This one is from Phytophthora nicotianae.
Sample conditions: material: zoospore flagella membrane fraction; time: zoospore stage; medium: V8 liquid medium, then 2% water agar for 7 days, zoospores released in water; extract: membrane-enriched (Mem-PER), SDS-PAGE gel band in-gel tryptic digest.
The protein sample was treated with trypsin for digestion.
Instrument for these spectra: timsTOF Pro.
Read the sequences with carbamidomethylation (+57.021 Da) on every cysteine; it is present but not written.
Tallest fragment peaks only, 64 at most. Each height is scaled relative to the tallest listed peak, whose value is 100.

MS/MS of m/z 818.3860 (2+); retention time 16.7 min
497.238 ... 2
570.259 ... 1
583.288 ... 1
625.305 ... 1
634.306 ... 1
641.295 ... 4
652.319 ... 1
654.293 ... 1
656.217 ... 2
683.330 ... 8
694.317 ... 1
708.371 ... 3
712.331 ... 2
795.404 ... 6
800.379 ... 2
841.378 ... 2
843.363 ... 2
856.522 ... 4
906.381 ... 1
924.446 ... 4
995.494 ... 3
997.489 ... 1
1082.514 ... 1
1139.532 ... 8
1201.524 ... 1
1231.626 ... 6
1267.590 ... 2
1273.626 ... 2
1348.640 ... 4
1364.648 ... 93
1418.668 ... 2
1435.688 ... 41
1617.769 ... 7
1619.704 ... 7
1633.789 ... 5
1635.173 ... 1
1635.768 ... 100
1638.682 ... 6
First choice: AEAPQGSAESADFVTR (prob. 0.99)
Mods: none; Calculated monoisotopic mass: 1634.7536 Da; Mass error: +2.3 ppm; Share of listed intensity explained: 82%; Backbone bonds with an ion: 9 of 15; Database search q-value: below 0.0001; Order not fixed by the main ion series: A1-E2, A11-R16
Fragment annotation:
708.37	y6
795.40	y7
924.45	y8
995.49	y9
1082.51	y10
1139.53	y11
1267.59	y12
634.31	y12++
1364.65	y13
1435.69	y14
497.24	b5
641.30	b7
712.33	b8
841.38	b9
625.31	y12-H2O++
1418.67	y14-NH3
694.32	b8-H2O
1635.77	p
570.26	internal PQGSAE